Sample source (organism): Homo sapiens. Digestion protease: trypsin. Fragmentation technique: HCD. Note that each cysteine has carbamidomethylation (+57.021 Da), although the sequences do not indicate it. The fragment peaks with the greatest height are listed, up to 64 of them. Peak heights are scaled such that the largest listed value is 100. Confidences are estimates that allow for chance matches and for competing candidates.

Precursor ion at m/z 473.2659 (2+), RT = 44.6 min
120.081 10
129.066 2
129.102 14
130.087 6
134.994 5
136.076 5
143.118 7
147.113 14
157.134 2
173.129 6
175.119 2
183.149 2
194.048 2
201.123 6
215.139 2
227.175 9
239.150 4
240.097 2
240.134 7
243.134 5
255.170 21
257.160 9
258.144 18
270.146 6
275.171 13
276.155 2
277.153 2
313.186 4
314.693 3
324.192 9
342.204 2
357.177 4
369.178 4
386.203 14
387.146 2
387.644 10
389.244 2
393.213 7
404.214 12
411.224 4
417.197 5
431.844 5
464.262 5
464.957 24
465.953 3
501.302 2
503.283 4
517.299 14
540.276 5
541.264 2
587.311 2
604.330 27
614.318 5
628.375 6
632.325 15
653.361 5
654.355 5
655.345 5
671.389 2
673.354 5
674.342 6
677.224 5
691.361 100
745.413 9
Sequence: [Acetyl]-VISSIEQK
Match confidence: leaning, 75%
Other possibilities: [Acetyl]-VLSSIEQK (doubtful, 25%)
These differ only by I and L, which have the same mass.
Assignments under the best match: 147.11 [y1+ +K]; 275.17 [y2+ +Q]; 404.21 [y3+ +E]; 517.30 [y4+ +I]; 604.33 [y5+ +S]; 691.36 [y6+ +S]; 255.17 [b2+ +[Acetyl]-VI]; 342.20 [b3+ +S]; 129.10 [y1-H2O+]; 130.09 [y1-NH3+]; 257.16 [y2-H2O+]; 258.14 [y2-NH3+]; 386.20 [y3-H2O+]; 673.35 [y6-H2O+]; 324.19 [b3-H2O+]; 411.22 [b4-H2O+]; 227.18 [a2+]; 464.26 [p-H2O++]; 173.13 [IS-CO internal]; 201.12 [IS internal]; 215.14 [IE-CO internal]; 243.13 [IE internal]; 417.20 [SSIE internal]